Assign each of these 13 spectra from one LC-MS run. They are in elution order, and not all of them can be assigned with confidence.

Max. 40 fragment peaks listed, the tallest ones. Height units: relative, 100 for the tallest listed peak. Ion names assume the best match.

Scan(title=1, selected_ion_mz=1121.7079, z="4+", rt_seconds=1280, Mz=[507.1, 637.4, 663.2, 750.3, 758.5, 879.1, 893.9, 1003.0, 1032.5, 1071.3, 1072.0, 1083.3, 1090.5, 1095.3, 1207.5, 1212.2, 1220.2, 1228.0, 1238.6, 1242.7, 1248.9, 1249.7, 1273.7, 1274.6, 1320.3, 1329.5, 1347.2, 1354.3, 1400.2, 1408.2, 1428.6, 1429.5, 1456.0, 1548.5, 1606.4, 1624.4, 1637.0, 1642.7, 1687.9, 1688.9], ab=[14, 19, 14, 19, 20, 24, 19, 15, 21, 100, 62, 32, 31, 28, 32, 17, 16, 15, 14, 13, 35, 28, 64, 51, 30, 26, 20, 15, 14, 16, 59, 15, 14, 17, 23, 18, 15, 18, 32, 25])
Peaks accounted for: 758.5 y7 | 1273.7 y12 | 637.4 y12(2+) | 1220.2 y21(2+) | 1248.9 y22(2+) +G | 1428.6 y26(2+) | 1637.0 y29(2+) +C[+57.0215]QE | 663.2 b5 | 750.3 b13(2+) | 879.1 b16(2+) +EGA | 1548.5 b27(2+) | 1242.7 b33(3+) | 893.9 y16(2+) or b24-H2O(3+) | 1071.3 b20(2+) or b28(3+) | 1274.6 y12 isotope
Top hit: RC[+57.0215]EC[+57.0215]GPGGHVTC[+57.0215]QEGAAC[+57.0215]GPHEEC[+57.0215]RLEDGVQAC[+57.0215]HATGC[+57.0215]GR isolated at M+1
Confidence: 0.30

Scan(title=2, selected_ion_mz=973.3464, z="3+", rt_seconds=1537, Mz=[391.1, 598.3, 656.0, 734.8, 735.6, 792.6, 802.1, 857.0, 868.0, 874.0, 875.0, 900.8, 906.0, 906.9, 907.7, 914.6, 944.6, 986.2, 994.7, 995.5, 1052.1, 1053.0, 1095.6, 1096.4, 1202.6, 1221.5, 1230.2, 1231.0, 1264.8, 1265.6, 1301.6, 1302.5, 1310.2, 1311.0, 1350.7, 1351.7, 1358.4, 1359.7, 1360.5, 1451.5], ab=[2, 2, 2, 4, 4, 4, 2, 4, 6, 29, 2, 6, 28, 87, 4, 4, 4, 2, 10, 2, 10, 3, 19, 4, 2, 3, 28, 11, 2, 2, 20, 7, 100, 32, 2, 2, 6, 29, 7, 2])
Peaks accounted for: 391.1 y3 +SER | 598.3 y9(2+) | 734.8 y12(2+) +SAD | 792.6 y13(2+) +D | 857.0 y14(2+) +E | 914.6 y15(2+) +D | 994.7 y16(2+) +C[+57.0215] | 1052.1 y17(2+) +D | 1095.6 y18(2+) +S | 1230.2 y21(2+) +N[-17.0265]GD | 1310.2 y22(2+) +C[+57.0215] | 874.0 y22(3+) | 1359.7 y23(2+) +V | 906.9 y23(3+) | 944.6 y24(3+) +L | 1264.8 b22(2+)
Top hit: SLVC[+57.0215]N[-17.0265]GDSDC[+57.0215]DEDSADEDRC[+57.0215]EDSER
Confidence: 0.70

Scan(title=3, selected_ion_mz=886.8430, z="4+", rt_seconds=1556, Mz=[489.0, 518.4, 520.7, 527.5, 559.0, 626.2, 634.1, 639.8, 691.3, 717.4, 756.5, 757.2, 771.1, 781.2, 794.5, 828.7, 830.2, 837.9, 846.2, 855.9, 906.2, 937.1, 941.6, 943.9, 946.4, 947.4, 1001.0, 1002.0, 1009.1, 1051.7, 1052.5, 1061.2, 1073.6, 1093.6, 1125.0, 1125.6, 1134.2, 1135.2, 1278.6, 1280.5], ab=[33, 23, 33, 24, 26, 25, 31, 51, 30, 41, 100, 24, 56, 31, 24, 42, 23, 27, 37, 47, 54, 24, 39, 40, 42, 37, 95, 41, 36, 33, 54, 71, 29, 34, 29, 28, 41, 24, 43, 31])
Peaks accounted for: nothing assigned
Top hit: no peptide assigned

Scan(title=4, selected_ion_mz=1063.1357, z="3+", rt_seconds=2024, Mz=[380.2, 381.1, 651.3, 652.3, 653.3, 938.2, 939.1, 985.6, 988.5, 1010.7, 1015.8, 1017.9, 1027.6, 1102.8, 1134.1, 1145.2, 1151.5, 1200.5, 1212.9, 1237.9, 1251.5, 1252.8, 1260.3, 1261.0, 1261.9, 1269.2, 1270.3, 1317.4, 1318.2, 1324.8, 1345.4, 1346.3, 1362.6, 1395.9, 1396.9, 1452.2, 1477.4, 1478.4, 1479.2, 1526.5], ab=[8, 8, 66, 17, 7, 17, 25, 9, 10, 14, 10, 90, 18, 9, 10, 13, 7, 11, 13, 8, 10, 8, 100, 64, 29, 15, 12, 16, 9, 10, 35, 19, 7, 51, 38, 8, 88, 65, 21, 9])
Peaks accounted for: 651.3 y6 | 1151.5 y10 | 1362.6 y12 +PN | 938.2 y16(2+) | 1345.4 y24(2+) | 1395.9 y25(2+) +T | 1477.4 y26(2+) +Y | 1017.9 y27(3+) +P | 1269.2 b22(2+) | 380.2 b3-H2O | 1260.3 b22-H2O(2+) | 652.3 y6 isotope
Top hit: HPYTGPSC[+57.0215]SQVVPVC[+57.0215]RPNPC[+57.0215]QN[+0.9840]GATC[+57.0215]SR
Confidence: 0.85
Modifications: carbamidomethylation on C8, carbamidomethylation on C15, carbamidomethylation on C20, deamidation on N22 and carbamidomethylation on C26; Precursor mass error: +0.0 ppm; Explained intensity: 51%; Bonds covered: 8 of 27; Protein: Factor VII-activating protease (HABP2, Q14520)

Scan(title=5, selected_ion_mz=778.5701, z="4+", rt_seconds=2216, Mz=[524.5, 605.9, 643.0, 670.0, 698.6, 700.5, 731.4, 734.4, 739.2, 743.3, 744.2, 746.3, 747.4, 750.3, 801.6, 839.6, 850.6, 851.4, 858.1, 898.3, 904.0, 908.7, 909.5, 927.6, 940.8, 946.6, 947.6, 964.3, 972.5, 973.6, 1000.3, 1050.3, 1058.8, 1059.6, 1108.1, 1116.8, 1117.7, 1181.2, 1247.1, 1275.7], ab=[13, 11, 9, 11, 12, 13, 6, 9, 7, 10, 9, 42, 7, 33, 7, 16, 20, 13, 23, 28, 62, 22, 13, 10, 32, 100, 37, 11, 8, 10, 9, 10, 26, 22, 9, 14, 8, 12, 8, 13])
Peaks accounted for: 524.5 y9(2+) | 743.3 y12(2+) +WHD | 858.1 y14(2+) +ND | 908.7 y15(2+) +T | 972.5 y16(2+) +Q | 1058.8 y18(2+) +GD | 1247.1 y21(2+) +N[+0.9840]FD | 1275.7 y22(2+) +G | 904.0 y23(3+) +C[+57.0215] | 1000.3 y26(3+) +C[+57.0215]GA | 734.4 b7
Top hit: LC[+57.0215]GAC[+57.0215]GN[+0.9840]FDGDQTNDWHDSQEKPAMEK
Confidence: 0.40
Runners-up: LC[+57.0215]GAC[+57.0215]GNFDGDQTN[+0.9840]DWHDSQEKPAMEK (confidence 0.30); LC[+57.0215]GAC[+57.0215]GNFDGDQTNDWHDSQEKPAMEK isolated at M+1 (confidence 0.15); LC[+57.0215]GAC[+57.0215]GNFDGDQTNDWHDSQ[+0.9840]EKPAMEK (confidence 0.05)
Protein: IgGFc-binding protein (FCGBP, Q9Y6R7)

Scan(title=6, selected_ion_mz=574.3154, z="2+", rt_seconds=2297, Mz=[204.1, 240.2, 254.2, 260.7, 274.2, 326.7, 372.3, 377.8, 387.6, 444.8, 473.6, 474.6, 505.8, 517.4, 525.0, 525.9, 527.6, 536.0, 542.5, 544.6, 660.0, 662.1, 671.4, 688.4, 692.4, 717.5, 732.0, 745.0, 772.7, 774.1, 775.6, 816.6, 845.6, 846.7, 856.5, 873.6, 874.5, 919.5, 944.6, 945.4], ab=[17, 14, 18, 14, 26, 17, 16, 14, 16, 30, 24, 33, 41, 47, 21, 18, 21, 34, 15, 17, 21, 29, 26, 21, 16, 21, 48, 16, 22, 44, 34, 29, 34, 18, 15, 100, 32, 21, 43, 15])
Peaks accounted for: nothing assigned
Top hit: none found

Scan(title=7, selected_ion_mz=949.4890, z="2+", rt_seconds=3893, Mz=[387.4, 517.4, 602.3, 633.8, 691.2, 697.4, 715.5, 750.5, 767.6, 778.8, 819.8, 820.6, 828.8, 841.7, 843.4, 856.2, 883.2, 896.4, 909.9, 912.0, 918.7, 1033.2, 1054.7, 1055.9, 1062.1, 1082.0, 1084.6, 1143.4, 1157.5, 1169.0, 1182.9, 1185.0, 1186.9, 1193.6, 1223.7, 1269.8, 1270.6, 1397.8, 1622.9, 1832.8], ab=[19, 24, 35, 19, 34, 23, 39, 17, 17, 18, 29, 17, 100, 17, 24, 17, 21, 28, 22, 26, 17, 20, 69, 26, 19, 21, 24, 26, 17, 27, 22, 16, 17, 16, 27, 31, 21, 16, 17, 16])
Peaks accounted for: 517.4 y4 | 1054.7 y9 | 1182.9 y10 +K | 1269.8 y11 +S | 715.5 y12(2+) +C[+57.0215] | 828.8 y14(2+) +PE | 1622.9 b14 | 387.4 y3-NH3 | 1055.9 y9 isotope | 1270.6 y11 isotope
Top hit: [+27.9949]-TLPEC[+57.0215]SKLPNNVLQEK
Confidence: 0.85
Modifications: formylation on the N-terminus and carbamidomethylation on C5; Precursor mass error: +1.0 ppm; Explained intensity: 36%; Bonds covered: 7 of 15; Protein: Afamin (AFM, P43652)

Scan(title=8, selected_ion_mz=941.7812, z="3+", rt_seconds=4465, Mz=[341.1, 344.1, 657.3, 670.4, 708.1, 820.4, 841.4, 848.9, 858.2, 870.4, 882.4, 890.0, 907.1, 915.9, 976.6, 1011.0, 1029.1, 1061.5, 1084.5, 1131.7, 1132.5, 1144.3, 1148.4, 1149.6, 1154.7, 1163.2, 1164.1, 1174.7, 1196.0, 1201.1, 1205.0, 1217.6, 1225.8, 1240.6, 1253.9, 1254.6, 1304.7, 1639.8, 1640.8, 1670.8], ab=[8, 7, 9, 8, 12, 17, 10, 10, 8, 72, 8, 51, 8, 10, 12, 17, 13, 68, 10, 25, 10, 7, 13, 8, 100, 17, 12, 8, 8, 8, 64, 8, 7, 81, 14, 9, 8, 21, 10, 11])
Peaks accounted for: 341.1 y5(2+) | 841.4 y14(2+) | 890.0 y15(2+) +P | 1011.0 y17(2+) +EL | 1061.5 y18(2+) +T | 708.1 y18(3+) | 1154.7 y19(2+) +W | 1205.0 y20(2+) +T | 1240.6 y21(2+) +A | 1304.7 y22(2+) +Q | 870.4 y22(3+) | 344.1 b4 | 1196.0 y20-H2O(2+)
Top hit: SGAQATWTELPWPHEKVD[-18.0106]GALC[+57.0215]MEK
Confidence: 0.25
Runners-up: SGAQATWTELPWPHEKVDGALC[+57.0215]ME[-18.0106]K (confidence 0.10)
The doubt is over which residue is modified.

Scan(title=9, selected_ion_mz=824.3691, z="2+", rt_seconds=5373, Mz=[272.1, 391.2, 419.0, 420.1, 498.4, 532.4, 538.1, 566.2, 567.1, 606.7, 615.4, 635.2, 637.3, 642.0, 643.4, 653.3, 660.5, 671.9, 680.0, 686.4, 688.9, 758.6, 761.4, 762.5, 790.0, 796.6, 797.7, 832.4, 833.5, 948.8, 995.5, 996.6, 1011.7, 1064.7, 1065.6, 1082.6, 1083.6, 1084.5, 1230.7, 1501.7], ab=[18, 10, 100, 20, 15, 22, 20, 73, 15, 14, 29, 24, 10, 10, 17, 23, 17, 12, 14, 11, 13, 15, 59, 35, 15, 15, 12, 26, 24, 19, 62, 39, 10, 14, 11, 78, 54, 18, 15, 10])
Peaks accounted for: 532.4 y4 | 660.5 y5 +Q | 761.4 y6 +T | 832.4 y7 +A | 995.5 y8 +Y | 498.4 y8(2+) | 1082.6 y9 +S | 615.4 y10(2+) +F | 688.9 y11(2+) +F | 272.1 b2 +C[+39.9949]Q | 419.0 b3 +F | 566.2 b4 +F | 653.3 b5 +S | 1501.7 b12 | 643.4 y5-NH3 | 680.0 y11-H2O(2+) | 635.2 b5-H2O | 391.2 a3 | 420.1 b3 isotope | 567.1 b4 isotope | 762.5 y6 isotope | 996.6 y8 isotope | 1083.6 y9 isotope
Top hit: C[+39.9949]QFFSYATQTFHK
Confidence: 0.75

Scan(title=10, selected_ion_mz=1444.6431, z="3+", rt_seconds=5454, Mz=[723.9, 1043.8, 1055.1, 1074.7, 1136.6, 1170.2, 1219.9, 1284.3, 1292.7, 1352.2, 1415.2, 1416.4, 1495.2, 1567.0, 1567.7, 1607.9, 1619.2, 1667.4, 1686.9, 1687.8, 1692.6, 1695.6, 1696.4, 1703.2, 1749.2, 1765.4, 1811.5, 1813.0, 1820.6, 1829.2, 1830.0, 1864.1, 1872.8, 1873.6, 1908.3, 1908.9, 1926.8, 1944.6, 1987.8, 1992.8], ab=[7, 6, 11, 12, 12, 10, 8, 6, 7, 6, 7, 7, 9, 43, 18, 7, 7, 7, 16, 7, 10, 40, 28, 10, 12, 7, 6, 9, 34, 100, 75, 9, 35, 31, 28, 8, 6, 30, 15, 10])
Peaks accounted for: 1136.6 y10 | 723.9 y12(2+) +FY | 1292.7 y21(2+) | 1567.0 y26(2+) | 1667.4 y28(2+) +TV | 1695.6 y29(2+) +G | 1829.2 y32(2+) +PAV | 1872.8 y33(2+) +S | 1908.3 y34(2+) +A | 1987.8 y36(2+) +SA | 1992.8 b21 | 1607.9 y27-H2O(2+) | 1686.9 y29-H2O(2+) | 1820.6 y32-H2O(2+) | 1864.1 y33-H2O(2+)
Top hit: GISTSAASPAVGTVGMDMDEDDDFSKWN[+0.9840]FYYSPQSSPDKK
Confidence: 0.50
Runners-up: GISTSAASPAVGTVGMDMDEDDDFSKWNFYYSPQSSPDKK isolated at M+1 (confidence 0.25)

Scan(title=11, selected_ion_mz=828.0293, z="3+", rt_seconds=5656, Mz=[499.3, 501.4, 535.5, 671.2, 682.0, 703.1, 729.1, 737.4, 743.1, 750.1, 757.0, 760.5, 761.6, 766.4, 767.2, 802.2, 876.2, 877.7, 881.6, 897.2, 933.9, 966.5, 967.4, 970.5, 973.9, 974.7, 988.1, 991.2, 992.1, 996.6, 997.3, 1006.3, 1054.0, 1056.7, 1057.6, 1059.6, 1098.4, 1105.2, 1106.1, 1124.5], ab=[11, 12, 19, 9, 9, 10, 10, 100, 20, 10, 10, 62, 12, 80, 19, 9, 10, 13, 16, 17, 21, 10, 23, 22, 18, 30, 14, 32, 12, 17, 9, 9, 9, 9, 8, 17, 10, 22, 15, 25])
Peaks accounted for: 729.1 y12(2+) | 876.2 y14(2+) +FF | 933.9 y15(2+) +D | 991.2 y16(2+) +D | 1056.7 y17(2+) +M | 1105.2 y18(2+) +P | 737.4 y18(3+) | 766.4 y19(3+) +S | 535.5 y13(3+) or y9(2+)
Top hit: ADSPMDDFFQC[+57.0215]VN[+0.9840]GKYISQMK
Confidence: 0.70
Runners-up: ADSPMDDFFQC[+57.0215]VNGKYISQ[+0.9840]MK (confidence 0.05)
The doubt is over which residue is modified.

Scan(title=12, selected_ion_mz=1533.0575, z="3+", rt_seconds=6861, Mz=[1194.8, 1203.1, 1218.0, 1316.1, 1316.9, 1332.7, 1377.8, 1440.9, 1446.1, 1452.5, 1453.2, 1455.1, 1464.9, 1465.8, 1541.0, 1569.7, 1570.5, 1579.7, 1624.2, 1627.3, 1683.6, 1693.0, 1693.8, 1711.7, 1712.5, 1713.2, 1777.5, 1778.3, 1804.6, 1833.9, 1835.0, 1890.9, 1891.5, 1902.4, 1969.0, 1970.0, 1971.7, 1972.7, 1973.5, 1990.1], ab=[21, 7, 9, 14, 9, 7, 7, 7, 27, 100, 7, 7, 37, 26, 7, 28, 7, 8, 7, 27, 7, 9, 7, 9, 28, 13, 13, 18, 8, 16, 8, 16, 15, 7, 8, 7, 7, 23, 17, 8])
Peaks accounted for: 1377.8 y11 | 1464.9 y12 +S | 1579.7 y13 +D | 1693.0 y14 +L | 1969.0 y16 +YL | 1627.3 y28(2+) | 1712.5 y30(2+) +GL | 1890.9 y33(2+) +LIM | 1972.7 y34(2+) +Y | 1452.5 y38(3+) | 1711.7 b31(2+) | 1804.6 b32(2+) +W | 1990.1 b35(2+) +IEE | 1465.8 y12 isotope | 1693.8 y14 isotope | 1970.0 y16 isotope
Top hit: LEPGKEYLIMGLDGATYDLEGHPQ[+0.9840]YLLDSNSWIEEMPSER
Confidence: 0.45
Runners-up: LEPGKEYLIMGLDGATYDLEGHPQYLLDSN[+0.9840]SWIEEMPSER (confidence 0.40)
The doubt is over which residue is modified.

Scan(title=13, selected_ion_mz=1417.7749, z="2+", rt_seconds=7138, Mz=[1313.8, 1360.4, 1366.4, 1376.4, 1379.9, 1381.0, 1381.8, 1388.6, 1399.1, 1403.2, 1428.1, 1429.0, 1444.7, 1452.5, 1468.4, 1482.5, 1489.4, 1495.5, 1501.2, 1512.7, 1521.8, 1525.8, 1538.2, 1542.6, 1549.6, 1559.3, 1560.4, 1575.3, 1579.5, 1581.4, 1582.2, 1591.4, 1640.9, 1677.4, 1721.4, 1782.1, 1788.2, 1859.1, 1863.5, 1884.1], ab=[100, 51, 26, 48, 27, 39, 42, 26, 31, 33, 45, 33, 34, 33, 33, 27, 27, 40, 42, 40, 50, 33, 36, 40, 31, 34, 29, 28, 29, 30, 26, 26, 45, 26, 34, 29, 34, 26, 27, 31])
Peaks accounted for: 1313.8 y12 | 1525.8 y14 +VL | 1640.9 y15 +D | 1521.8 b14
Top hit: [+27.9949]-LAQKVPTADLEDVLPLAEDITNILSK
Confidence: 0.35

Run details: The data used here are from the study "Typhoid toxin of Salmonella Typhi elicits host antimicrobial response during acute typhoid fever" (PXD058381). Species of origin: Homo sapiens. The sample: material: blood plasma, immunodepleted of 14 abundant proteins. Proteins were subjected to digestion with trypsin. These are CID spectra acquired on LTQ Orbitrap Elite. Fragment tolerance: 0.5 m/z.